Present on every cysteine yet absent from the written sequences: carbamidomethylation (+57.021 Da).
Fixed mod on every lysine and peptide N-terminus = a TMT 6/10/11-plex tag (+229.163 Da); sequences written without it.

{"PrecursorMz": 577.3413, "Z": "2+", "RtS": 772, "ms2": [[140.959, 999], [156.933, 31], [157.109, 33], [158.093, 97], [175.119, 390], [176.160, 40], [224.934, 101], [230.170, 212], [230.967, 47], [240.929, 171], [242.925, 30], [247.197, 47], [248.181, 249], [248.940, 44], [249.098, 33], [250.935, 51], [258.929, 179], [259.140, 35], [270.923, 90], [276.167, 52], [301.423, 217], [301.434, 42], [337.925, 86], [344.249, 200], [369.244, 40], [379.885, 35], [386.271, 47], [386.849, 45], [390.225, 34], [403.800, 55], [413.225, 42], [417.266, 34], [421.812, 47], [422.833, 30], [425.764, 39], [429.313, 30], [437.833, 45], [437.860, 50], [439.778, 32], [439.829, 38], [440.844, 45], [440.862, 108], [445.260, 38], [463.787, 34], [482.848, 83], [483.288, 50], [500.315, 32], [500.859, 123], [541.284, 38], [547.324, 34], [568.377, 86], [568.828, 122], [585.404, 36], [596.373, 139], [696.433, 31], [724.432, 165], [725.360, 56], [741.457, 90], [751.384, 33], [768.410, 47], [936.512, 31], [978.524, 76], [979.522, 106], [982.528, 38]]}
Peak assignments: 157.109 = y1-H2O+; 158.093 = y1-NH3+; 175.119 = y1+; 230.170 = whole tag; 259.140 = y2-NH3+; 276.167 = y2+; 386.271 = b1+; 413.225 = y3+; 483.288 = b2-NH3+; 500.315 = b2+; 541.284 = y4+; 568.828 = p-NH3++; 585.404 = a3+; 596.373 = b3-NH3+; 724.432 = b4-NH3+; 741.457 = b4+; 751.384 = y6-NH3+; 768.410 = y6+
Proposed sequence: RNIQHTR
Est. probability: 0.99
Modified residues: only the fixed ones; Calculated monoisotopic mass: 1152.6679 Da; Error: +0.1 ppm; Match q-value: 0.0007; Protein's organism: Mus musculus

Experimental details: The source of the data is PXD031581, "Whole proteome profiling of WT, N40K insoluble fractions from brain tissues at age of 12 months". The sample was obtained from Mus musculus. Recorded for this sample: run type: fraction series; material: hippocampus; time: 12 months of age; extract: RIPA-insoluble fraction (8 M urea, 2% SDS); tmt mix: wild type and N40K transgenic; fraction: 30. The proteins underwent trypsin digestion. Acquisition: HCD on Q Exactive HF.